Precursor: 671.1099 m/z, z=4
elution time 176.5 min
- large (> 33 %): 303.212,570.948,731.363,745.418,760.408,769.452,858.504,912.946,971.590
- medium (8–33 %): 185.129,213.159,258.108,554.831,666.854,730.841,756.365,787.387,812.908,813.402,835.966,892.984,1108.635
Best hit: AADFKGVAHNSAQYIHLLAEIEKR (90%)
PTMs: none
Chemical formula: C120H189N35O35
Calculated mass: 2680.4085 Da
Matched intensity: 64%
Bond coverage: 10 of 23
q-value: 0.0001
Precursor neutral mass: 2680.410 Da
Ions assigned:
* 185.129 = int LA
* 258.108 = b3
* 303.212 = y2
* 554.831 = y9(2+)
* 570.948 = b16(3+)
* 666.854 = parent-NH3(4+)
* 730.841 = b14(2+)
* 745.418 = y6
* 760.408 = b8
* 787.387 = b15(2+)
* 835.966 = y14(2+)
* 858.504 = y7
* 892.984 = y15(2+)
* 971.590 = y8
* 1108.635 = y9

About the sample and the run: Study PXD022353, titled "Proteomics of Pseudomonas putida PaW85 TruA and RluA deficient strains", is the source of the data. The sample originates from Pseudomonas putida KT2440. Sample details: strain: PaW85 (KT2440 isogenic); material: whole cells; genotype: truA deletion; medium: M9 glucose + casamino acids; time: mid-log phase. Proteins were digested with trypsin. Source instrument: LTQ Orbitrap XL.